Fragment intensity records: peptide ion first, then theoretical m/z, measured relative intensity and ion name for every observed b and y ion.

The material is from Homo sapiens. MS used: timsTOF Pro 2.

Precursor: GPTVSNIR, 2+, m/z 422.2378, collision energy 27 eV
256.129 40 b3
288.203 54 y2
402.246 39 y3
489.278 70 y4
588.346 49 y5
689.394 100 y6

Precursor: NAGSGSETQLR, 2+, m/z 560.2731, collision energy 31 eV
288.203 64 y2
474.194 100 b6
517.309 56 y4
646.352 85 y5
733.384 58 y6
790.405 26 y7
877.437 27 y8
934.459 69 y9
945.427 80 b10

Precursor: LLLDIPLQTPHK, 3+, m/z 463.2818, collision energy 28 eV
381.224 88 y3
410.737 95 y7^2
482.272 67 y4
568.370 100 b5
665.423 68 b6
723.415 59 y6
820.468 67 y7

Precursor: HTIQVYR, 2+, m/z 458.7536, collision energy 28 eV
565.309 78 y4
579.325 83 b5
678.393 90 y5
742.388 90 b6
779.441 100 y6

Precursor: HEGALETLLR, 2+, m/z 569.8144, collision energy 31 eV
267.109 100 b2
288.203 41 y2
324.130 79 b3
395.167 79 b4
401.287 27 y3
502.335 71 y4
508.251 39 b5
631.377 47 y5
738.342 45 b7
744.461 61 y6
815.499 54 y7
851.426 49 b8
872.520 47 y8
964.510 33 b9
1001.563 37 y9

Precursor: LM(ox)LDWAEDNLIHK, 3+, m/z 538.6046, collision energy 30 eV
284.172 57 y2
370.208 100 y6^2
397.256 70 y3
470.248 66 y8^2
489.238 26 b4
510.340 60 y4
624.383 44 y5
675.317 49 b5
677.344 59 y11^2
739.410 70 y6
746.354 39 b6
750.861 61 y12^2
868.452 50 y7
939.489 86 y8
1217.551 67 b10